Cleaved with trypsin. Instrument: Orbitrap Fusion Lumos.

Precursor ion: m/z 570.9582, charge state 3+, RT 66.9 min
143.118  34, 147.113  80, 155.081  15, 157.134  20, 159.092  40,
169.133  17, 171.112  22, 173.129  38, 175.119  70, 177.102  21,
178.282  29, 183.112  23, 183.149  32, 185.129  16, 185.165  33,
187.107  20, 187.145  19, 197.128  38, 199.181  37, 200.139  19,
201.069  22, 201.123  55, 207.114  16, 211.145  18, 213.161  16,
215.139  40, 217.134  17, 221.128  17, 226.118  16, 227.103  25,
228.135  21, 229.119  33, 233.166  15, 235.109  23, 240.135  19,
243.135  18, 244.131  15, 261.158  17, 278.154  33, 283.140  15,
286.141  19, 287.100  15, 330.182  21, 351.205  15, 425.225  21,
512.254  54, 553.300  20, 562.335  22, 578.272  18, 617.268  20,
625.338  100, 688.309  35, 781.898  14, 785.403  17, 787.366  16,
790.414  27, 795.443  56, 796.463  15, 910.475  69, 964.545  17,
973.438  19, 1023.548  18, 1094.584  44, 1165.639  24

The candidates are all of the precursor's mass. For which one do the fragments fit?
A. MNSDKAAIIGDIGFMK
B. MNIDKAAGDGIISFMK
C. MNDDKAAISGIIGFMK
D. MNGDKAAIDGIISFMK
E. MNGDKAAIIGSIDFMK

It is D, MNGDKAAIDGIISFMK.

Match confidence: 0.99
Fragment assignments:
- 147.11: y1
- 278.15: y2
- 286.14: internal IDG
- 287.10: internal NGD
- 425.23: y3
- 512.25: y4
- 617.27: b6
- 625.34: y5
- 688.31: b7
- 781.90: y15-NH3^2
- 790.41: y15^2
- 795.44: y7
- 910.48: y8
- 973.44: b10
- 1023.55: y9
- 1094.58: y10
- 1165.64: y11